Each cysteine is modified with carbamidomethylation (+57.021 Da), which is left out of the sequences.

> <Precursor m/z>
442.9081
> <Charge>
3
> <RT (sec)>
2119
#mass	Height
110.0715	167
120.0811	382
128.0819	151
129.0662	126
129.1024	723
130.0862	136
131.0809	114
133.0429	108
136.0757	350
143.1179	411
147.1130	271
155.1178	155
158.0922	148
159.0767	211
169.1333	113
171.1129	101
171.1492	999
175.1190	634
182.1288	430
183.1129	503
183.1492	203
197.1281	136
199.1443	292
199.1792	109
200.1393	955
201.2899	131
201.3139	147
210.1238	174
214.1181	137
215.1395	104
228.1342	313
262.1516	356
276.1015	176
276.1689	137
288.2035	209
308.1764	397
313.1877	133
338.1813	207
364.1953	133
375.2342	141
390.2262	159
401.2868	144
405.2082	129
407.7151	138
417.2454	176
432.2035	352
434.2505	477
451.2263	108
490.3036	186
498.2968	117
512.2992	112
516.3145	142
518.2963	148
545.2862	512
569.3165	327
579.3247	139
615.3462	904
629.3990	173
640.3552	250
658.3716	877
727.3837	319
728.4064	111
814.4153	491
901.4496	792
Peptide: VVNLSSSAGHLSR
P(correct): 99%
Modified residues: none
Chemical formula: C55H95N19O19
Precursor error: -2.0 ppm
Cleavages seen: 11 of 12
From protein: carbonyl reductase (NADPH) (GEV33_006520, A0A8J6HKG1)
Neutral mass: 1325.702 Da
Order not fixed by the main ion series: none
Assignments: 171.1492 a2 | 901.4496 y9 | 175.1190 y1 | 814.4153 y8 | 262.1516 y2 | 569.3165 y5 | 727.3837 y7 | 199.1443 b2 | 640.3552 y6 | 338.1813 internal-HLS | 110.0715 imm. H | 158.0922 y1-NH3 | 375.2342 y3 | 407.7151 y8^2 | 313.1877 b3 | 364.1953 y7^2 | 512.2992 y4 | 451.2263 y9^2

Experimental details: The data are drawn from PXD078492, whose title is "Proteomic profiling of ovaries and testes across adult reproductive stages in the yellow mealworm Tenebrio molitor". Species of origin: Tenebrio molitor. Experimental condition: material: ovary; time: 1 days post-eclosion. Protease: trypsin. The spectra come from Q Exactive HF, and fragmentation was by HCD.